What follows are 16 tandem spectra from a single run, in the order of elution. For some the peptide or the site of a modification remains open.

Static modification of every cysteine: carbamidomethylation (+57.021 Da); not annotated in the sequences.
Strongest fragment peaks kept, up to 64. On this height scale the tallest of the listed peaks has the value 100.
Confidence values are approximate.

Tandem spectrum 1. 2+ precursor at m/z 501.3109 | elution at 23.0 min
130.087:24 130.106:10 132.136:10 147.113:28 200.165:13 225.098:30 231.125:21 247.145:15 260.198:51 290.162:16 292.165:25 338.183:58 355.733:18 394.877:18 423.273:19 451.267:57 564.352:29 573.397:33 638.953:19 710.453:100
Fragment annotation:
m/z 147.11: y1 +K
m/z 260.20: y2 +I
m/z 573.40: y5 +SLI
m/z 710.45: y6 +H
m/z 355.73: y6(2+)
m/z 292.17: b2 +YK
m/z 130.09: y1-17
m/z 225.10: internal-HS
m/z 338.18: internal-HSL
m/z 451.27: internal-HSLI
Best candidate: YKHSLIIK
Confidence: secure, 98%
Cleavages seen: 4 of 7 | Protein match: Titin (Ttn, A2ASS6) | Observed mass: 1000.607 Da

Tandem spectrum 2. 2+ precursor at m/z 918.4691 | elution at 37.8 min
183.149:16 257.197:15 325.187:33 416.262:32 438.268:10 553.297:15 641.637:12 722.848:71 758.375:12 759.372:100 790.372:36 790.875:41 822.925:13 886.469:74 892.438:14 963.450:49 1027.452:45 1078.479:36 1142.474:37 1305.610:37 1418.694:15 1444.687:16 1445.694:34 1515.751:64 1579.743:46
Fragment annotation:
m/z 416.26: y3 +QLR
m/z 1027.45: y8
m/z 1142.47: y9 +D
m/z 1579.74: y13
m/z 790.37: y13(2+)
m/z 257.20: b2 +KK
m/z 963.45: y8-64
m/z 1078.48: y9-64
m/z 1305.61: y11-64
m/z 1418.69: y12-64
m/z 1515.75: y13-64
m/z 758.38: y13-64(2+)
m/z 886.47: prec-64(2+)
m/z 325.19: internal-PLN
m/z 438.27: internal-PLNI
m/z 553.30: internal-PLNID
m/z 790.88: y13(2+) 13C
Best candidate: KKPLNIDYM(ox)GEDQLR
Confidence: probable, 90%
Cleavages seen: 4 of 14 | Protein match: Troponin T, slow skeletal muscle (Tnnt1, O88346) | Observed mass: 1834.924 Da

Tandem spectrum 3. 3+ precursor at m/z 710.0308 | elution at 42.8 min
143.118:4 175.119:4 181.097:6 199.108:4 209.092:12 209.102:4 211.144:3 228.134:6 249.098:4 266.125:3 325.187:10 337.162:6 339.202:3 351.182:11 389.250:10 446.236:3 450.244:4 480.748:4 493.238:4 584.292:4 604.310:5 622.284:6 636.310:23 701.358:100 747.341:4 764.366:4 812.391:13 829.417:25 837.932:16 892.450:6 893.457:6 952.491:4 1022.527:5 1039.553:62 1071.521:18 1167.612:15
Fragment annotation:
m/z 175.12: y1 +R
m/z 446.24: y4 +PSS
m/z 604.31: y6 +TG
m/z 701.36: y7 +P
m/z 351.18: y7(2+)
m/z 829.42: y8 +Q
m/z 1039.55: y10 +PL
m/z 1167.61: y11 +Q
m/z 837.93: y16(2+)
m/z 812.39: y8-17
m/z 1022.53: y10-17
m/z 209.09: b2-18
m/z 493.24: b5-18
m/z 622.28: b6-18
m/z 1071.52: b10-18
m/z 199.11: a2
m/z 209.10: internal-AH
m/z 211.14: internal-PL
m/z 228.13: internal-VQ
m/z 266.13: internal-HQ
m/z 325.19: internal-PVQ
m/z 337.16: internal-AHQ
m/z 339.20: internal-QPL
m/z 450.24: internal-IAHQ
Best candidate: EPVQGEIAHQPLQPTGPSSR
Confidence: probable, 90%
Cleavages seen: 8 of 19 | Protein match: Histidine-rich calcium-binding protein (Hrc, Q9WVE4) | Observed mass: 2127.071 Da

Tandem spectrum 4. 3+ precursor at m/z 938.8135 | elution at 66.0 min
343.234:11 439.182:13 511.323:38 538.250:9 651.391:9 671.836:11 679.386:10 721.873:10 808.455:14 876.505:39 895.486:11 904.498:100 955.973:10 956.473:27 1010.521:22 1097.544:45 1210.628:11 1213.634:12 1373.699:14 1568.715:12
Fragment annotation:
m/z 343.23: y3 +PVK
m/z 511.32: y5 +PA
m/z 808.46: y8 +PAE
m/z 895.49: y9 +S
m/z 1010.52: y10 +D
m/z 1097.54: y11 +S
m/z 1210.63: y12 +L
m/z 1373.70: y13 +Y
m/z 955.97: y18(2+)
m/z 679.39: b7
m/z 904.50: b10 +PGA
m/z 1213.63: b13 +PPD
m/z 671.84: b14(2+) +E
m/z 651.39: a7
m/z 876.51: a10
m/z 439.18: internal-PPDE
m/z 538.25: internal-PPDEV
Best candidate: GPARPSLPGAPPDEVYLSDSPAEPAPVK
Confidence: probable, 90%
Cleavages seen: 12 of 27 | Protein match: Synaptopodin 2-like protein (Synpo2l, Q8BWB1) | Observed mass: 2813.419 Da

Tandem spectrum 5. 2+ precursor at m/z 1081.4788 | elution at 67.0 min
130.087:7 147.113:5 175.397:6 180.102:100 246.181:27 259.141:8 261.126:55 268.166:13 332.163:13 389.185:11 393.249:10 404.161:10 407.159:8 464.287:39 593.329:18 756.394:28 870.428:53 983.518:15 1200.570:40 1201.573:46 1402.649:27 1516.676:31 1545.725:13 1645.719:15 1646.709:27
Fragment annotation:
m/z 147.11: y1 +K
m/z 246.18: y2 +V
m/z 393.25: y3 +F
m/z 464.29: y4 +A
m/z 593.33: y5 +E
m/z 756.39: y6 +Y
m/z 870.43: y7 +N
m/z 983.52: y8 +I
m/z 1200.57: y10 +GC
m/z 1516.68: y13 +DSN
m/z 1645.72: y14 +E
m/z 261.13: b2 +LM(ox)
m/z 332.16: b3 +A
m/z 389.19: b4 +G
m/z 130.09: y1-17
m/z 268.17: b3-64
m/z 404.16: internal-M(ox)AGQ
m/z 407.16: internal-NYE
m/z 1201.57: y10 13C
m/z 1646.71: y14 13C
Best candidate: LM(ox)AGQEDSNGCINYEAFVK
Confidence: secure, 99%
Cleavages seen: 14 of 18 | Protein match: Myosin light chain 3 (Myl3, P09542) | Observed mass: 2160.943 Da

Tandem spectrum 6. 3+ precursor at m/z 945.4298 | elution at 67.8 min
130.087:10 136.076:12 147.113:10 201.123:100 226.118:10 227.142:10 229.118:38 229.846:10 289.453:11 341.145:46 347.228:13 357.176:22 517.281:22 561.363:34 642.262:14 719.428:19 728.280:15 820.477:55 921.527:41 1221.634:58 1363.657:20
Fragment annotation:
m/z 147.11: y1 +K
m/z 347.23: y3 +TV
m/z 561.36: y5 +TL
m/z 719.43: y7 +SA
m/z 820.48: y8 +T
m/z 921.53: y9 +T
m/z 1221.63: y12 +GDQ
m/z 229.12: b2 +DL
m/z 357.18: b3 +Q
m/z 130.09: y1-17
m/z 201.12: a2
m/z 226.12: internal-QP
m/z 341.15: internal-PQD
m/z 136.08: Y immonium
Best candidate: DLQPQDSGQYSCSFGDQTTSATLTVK
Confidence: probable, 90%
Cleavages seen: 9 of 25 | Protein match: Obscurin (Obscn, A2AAJ9) | Observed mass: 2833.268 Da

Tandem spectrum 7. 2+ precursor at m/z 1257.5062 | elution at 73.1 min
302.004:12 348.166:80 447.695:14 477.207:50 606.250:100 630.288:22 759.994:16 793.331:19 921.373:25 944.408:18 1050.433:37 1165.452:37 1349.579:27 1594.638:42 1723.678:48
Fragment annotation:
m/z 630.29: y4
m/z 944.41: y7 +GQE
m/z 1349.58: y10 +FEE
m/z 348.17: b3 +(pyro)-QVH
m/z 477.21: b4 +E
m/z 606.25: b5 +E
m/z 921.37: b7 +WE
m/z 1165.45: b9 +ED
Best candidate: (pyro)-QVHEEWEEDFEEGQEYYER
Confidence: probable, 90%
Cleavages seen: 7 of 18 | Protein match: Titin (Ttn, A2ASS6) | Observed mass: 2512.998 Da

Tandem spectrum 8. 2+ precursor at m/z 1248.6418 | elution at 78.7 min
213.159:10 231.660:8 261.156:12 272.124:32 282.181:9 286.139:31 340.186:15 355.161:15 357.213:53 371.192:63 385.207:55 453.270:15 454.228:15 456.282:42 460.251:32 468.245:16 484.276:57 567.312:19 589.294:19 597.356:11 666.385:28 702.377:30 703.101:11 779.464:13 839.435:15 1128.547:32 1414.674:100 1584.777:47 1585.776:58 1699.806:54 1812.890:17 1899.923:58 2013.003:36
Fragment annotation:
m/z 261.16: y2 +NK
m/z 460.25: y4 +AQ
m/z 589.29: y5 +E
m/z 702.38: y6 +L
m/z 839.44: y7 +H
m/z 1128.55: y10 +GMT
m/z 1414.67: y13 +SAQ
m/z 1584.78: y15 +GI
m/z 1699.81: y16 +D
m/z 1812.89: y17 +I
m/z 1899.92: y18 +S
m/z 2013.00: y19 +L
m/z 286.14: b3 +IGD
m/z 385.21: b4 +V
m/z 484.28: b5 +V
m/z 597.36: b6 +L
m/z 666.39: b7-18
m/z 779.46: b8-18
m/z 357.21: a4
m/z 456.28: a5
m/z 213.16: internal-VL
m/z 272.12: internal-GDV
m/z 371.19: internal-GDVV
m/z 1585.78: y15 13C
Best candidate: IGDVVLSIDGISAQGMTHLEAQNK
Confidence: secure, 99%
Cleavages seen: 14 of 23 | Protein match: PDZ and LIM domain protein 5 (Pdlim5, Q8CI51) | Observed mass: 2495.269 Da

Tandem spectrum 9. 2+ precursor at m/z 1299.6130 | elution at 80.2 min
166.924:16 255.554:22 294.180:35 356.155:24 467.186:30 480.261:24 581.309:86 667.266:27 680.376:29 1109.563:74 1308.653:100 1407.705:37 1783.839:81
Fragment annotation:
m/z 294.18: y2 +FK
m/z 480.26: y3 +W
m/z 581.31: y4 +T
m/z 680.38: y5 +V
m/z 1109.56: y9
m/z 1308.65: y11 +AQ
m/z 1783.84: y15
Best candidate: AEAGNSATLSCEVAQAQTEVTWFK
Confidence: probable, 90%
Cleavages seen: 7 of 23 | Protein match: Obscurin (Obscn, A2AAJ9) | Observed mass: 2597.211 Da

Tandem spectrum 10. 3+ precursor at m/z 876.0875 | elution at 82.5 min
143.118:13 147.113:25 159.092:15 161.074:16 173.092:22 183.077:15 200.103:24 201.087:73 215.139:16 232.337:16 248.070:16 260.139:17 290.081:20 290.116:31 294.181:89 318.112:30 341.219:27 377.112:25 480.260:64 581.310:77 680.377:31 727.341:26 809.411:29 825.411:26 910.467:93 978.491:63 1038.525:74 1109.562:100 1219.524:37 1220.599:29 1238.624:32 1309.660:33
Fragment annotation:
m/z 147.11: y1 +K
m/z 294.18: y2 +F
m/z 480.26: y3 +W
m/z 581.31: y4 +T
m/z 680.38: y5 +V
m/z 809.41: y6 +E
m/z 910.47: y7 +T
m/z 1038.53: y8 +Q
m/z 1109.56: y9 +A
m/z 201.09: b2 +AE
m/z 1219.52: b12
m/z 1220.60: y10-17
m/z 183.08: b2-18
m/z 825.41: b9-18
m/z 173.09: a2
m/z 200.10: internal-AQ
m/z 215.14: internal-TL
m/z 248.07: internal-SC
m/z 290.08: internal-CE
m/z 377.11: internal-SCE
m/z 159.09: W immonium
Best candidate: AEVGNSATLSCEVAQAQTEVTWFK
Confidence: probable, 90%
Cleavages seen: 11 of 23 | Protein match: Obscurin (Obscn, A2AAJ9) | Observed mass: 2625.241 Da

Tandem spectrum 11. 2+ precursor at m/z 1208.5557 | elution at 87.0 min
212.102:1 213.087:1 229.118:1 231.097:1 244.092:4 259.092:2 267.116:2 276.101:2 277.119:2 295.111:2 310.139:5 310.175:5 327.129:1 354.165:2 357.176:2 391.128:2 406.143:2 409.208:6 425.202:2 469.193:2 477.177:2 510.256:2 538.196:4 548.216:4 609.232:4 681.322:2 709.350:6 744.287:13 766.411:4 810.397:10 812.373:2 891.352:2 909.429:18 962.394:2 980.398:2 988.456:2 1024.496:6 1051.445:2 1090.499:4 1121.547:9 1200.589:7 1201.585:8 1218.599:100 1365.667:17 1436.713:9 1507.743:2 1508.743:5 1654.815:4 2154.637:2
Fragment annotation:
m/z 310.18: y2 +YK
m/z 425.20: y3 +D
m/z 709.35: y6 +GNL
m/z 810.40: y7 +T
m/z 1024.50: y9 +DV
m/z 1121.55: y10 +P
m/z 1218.60: y11 +P
m/z 1365.67: y12 +F
m/z 1436.71: y13 +A
m/z 1507.74: y14 +A
m/z 1654.82: y15 +F
m/z 259.09: b2 +EE
m/z 980.40: b8
m/z 1051.45: b9 +A
m/z 1200.59: y11-18
m/z 1201.59: y11-17
m/z 354.17: b3-18
m/z 469.19: b4-18
m/z 744.29: b6-18
m/z 891.35: b7-18
m/z 962.39: b8-18
m/z 231.10: a2
m/z 213.09: internal-PD
m/z 229.12: internal-ID
m/z 244.09: internal-DQ
m/z 267.12: internal-M(ox)F-28
m/z 276.10: internal-QM(ox)
m/z 295.11: internal-M(ox)F
m/z 310.14: internal-PPD
m/z 357.18: internal-IDQ
m/z 391.13: internal-DQM(ox)
m/z 409.21: internal-PPDV
m/z 510.26: internal-PPDVT
m/z 538.20: internal-DQM(ox)F
Best candidate: EEIDQM(ox)FAAFPPDVTGNLDYK
Confidence: secure, 99%
Cleavages seen: 12 of 20 | Protein match: Myosin regulatory light chain 2, ventricular/cardiac muscle isoform (Myl2, P51667) | Observed mass: 2415.097 Da

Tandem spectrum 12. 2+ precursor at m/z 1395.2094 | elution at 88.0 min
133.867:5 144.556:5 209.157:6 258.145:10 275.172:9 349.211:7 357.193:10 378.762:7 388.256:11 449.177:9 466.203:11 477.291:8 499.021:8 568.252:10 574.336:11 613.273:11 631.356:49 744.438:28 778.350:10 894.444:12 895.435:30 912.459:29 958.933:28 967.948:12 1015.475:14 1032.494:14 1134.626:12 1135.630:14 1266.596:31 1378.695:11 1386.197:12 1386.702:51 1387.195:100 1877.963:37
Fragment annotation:
m/z 275.17: y2 +QK
m/z 388.26: y3 +L
m/z 574.34: y4 +W
m/z 631.36: y5 +G
m/z 744.44: y6 +L
m/z 1134.63: y9 +YNI
m/z 1877.96: y16
m/z 466.20: b4
m/z 613.27: b5 +F
m/z 912.46: b8 +SLV
m/z 258.15: y2-17
m/z 449.18: b4-17
m/z 894.44: b8-18
m/z 895.44: b8-17
m/z 1032.49: b9-17
m/z 1266.60: b11-17
m/z 1386.20: prec-18(2+)
m/z 1386.70: prec-17(2+)
m/z 357.19: internal-LGW
m/z 1135.63: y9 13C
m/z 1387.20: prec-17(2+) 13C
Best candidate: QEAHFSLVHYAGTVDYNILGWLQK
Confidence: probable, 90%
Cleavages seen: 9 of 23 | Protein match: Myosin-7 (Myh7, Q91Z83) | Observed mass: 2788.404 Da

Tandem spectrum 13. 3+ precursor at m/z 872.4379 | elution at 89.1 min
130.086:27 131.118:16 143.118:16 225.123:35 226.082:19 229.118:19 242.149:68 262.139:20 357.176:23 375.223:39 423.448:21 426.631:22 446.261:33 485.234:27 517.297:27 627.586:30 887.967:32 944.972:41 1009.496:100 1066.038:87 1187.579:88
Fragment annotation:
m/z 262.14: y2 +DK
m/z 375.22: y3 +L
m/z 446.26: y4 +A
m/z 517.30: y5 +A
m/z 944.97: y18(2+)
m/z 1009.50: y19(2+) +E
m/z 1066.04: y20(2+) +I
m/z 1187.58: y22(2+) +NE
m/z 242.15: b2 +LQ
m/z 485.23: b4 +NE
m/z 130.09: y1-17
m/z 225.12: b2-17
m/z 229.12: internal-DL
m/z 357.18: internal-NEI
Best candidate: LQNEIEDLMVDVERSNAAAAALDK
Confidence: probable, 90%
Cleavages seen: 8 of 23 | Observed mass: 2614.292 Da

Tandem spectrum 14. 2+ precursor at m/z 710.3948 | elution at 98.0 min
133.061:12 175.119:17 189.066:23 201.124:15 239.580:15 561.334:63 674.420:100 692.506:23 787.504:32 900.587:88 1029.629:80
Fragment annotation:
m/z 674.42: y7
m/z 787.50: y8 +L
m/z 900.59: y9 +L
m/z 1029.63: y10 +E
m/z 201.12: internal-SL
Best candidate: KM(ox)DELLKAASLGK
Confidence: probable, 90%
Cleavages seen: 4 of 12 | Protein match: Coiled-coil domain containing 191 (Ccdc191, J3QQ27) | Observed mass: 1418.775 Da

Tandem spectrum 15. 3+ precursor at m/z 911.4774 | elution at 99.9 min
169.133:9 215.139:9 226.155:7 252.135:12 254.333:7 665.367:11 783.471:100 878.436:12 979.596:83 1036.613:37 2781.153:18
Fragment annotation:
m/z 783.47: y8
m/z 979.60: y10 +PV
m/z 1036.61: y11 +G
m/z 665.37: b6
m/z 215.14: internal-TI
Best candidate: VVGYFVSGCDPTIMGIGPVPAINGALK
Confidence: uncertain, 60%
Observed mass: 2731.410 Da

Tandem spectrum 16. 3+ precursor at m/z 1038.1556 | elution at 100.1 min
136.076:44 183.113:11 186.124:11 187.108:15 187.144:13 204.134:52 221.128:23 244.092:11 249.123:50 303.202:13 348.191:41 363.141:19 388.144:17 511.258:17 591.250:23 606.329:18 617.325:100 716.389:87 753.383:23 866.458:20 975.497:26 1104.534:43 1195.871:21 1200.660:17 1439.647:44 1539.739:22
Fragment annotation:
m/z 204.13: y2 +GK
m/z 303.20: y3 +V
m/z 617.33: y6 +ANE
m/z 716.39: y7 +V
m/z 975.50: y9 +CV
m/z 1104.53: y10 +E
m/z 1439.65: y13 +GDY
m/z 249.12: b2 +TF
m/z 348.19: b3 +V
m/z 511.26: b4 +Y
m/z 753.38: b6 +LE
m/z 866.46: b7 +I
m/z 186.12: y2-18
m/z 187.11: y2-17
m/z 606.33: b5-18
m/z 221.13: a2
m/z 244.09: internal-NE
m/z 388.14: internal-NSAD
m/z 136.08: Y immonium
Best candidate: TFVYLEISSFNSADVGDYECVVANEVGK
Confidence: probable, 90%
Cleavages seen: 12 of 27 | Protein match: Titin (Ttn, A2ASS6) | Observed mass: 3111.445 Da

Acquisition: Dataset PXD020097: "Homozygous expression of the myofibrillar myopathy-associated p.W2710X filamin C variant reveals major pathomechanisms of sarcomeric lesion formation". The analysed material came from Mus musculus. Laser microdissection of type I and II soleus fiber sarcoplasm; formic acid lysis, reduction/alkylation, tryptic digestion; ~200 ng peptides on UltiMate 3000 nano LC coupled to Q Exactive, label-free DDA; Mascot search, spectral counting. Experimental condition: material: soleus muscle fiber sarcoplasm, laser-microdissected; extract: tryptic digest. Enzyme: trypsin. Instrument | Q Exactive.